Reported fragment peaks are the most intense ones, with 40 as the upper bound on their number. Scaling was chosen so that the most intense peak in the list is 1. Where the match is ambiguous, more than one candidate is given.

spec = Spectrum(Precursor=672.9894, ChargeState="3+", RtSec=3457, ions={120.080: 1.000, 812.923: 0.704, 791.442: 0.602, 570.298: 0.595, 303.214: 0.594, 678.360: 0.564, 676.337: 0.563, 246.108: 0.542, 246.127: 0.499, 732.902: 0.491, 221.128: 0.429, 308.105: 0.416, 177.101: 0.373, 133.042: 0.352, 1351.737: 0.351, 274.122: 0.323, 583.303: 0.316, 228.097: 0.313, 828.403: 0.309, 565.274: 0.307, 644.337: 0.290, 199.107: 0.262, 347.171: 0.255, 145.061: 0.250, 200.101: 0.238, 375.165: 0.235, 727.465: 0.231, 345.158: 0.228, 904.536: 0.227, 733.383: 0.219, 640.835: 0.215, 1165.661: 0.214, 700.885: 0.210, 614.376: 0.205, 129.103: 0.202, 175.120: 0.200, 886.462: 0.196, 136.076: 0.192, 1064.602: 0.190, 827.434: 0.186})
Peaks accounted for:
- y1, 175.120
- y2, 303.214
- y4, 565.274
- y5, 678.360
- y6, 791.442
- y7, 904.536
- y9²⁺, 583.303
- y11²⁺, 676.337
- b2, 145.061
- b3, 246.108
- y11-CH4SO²⁺, 644.337
- b3-H2O, 228.097
- b4-H2O, 375.165
- internal C(cam)L-CO, 246.127
- internal C(cam)L, 274.122
- internal FC(cam), 308.105
- internal C(cam)LA, 345.158
- imm. F, 120.080
- imm. C(cam), 133.042
Suggested sequence: SGTFC(cam)LADTC(cam)LLLM(ox)DKR - 99%
Modifications: carbamidomethylation on C5, carbamidomethylation on C10 and oxidation on M14
Elemental formula: C84H141N23O28S3
Mass error: -0.7 ppm
Intensity explained: 56%
Source protein: Tyrosine-protein phosphatase non-receptor type 1 (PTPN1, P18031)
Location: 222-238
Taxon: Homo sapiens
Observed mass: 2015.946 Da
Order not shown by the fragments: S1-G2, F4-L6, A7-D8, T9-C10, M14-D15

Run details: Sample: Homo sapiens. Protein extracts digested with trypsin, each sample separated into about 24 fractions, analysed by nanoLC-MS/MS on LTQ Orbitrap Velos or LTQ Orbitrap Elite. Enzyme: trypsin. Peptides were fragmented with HCD.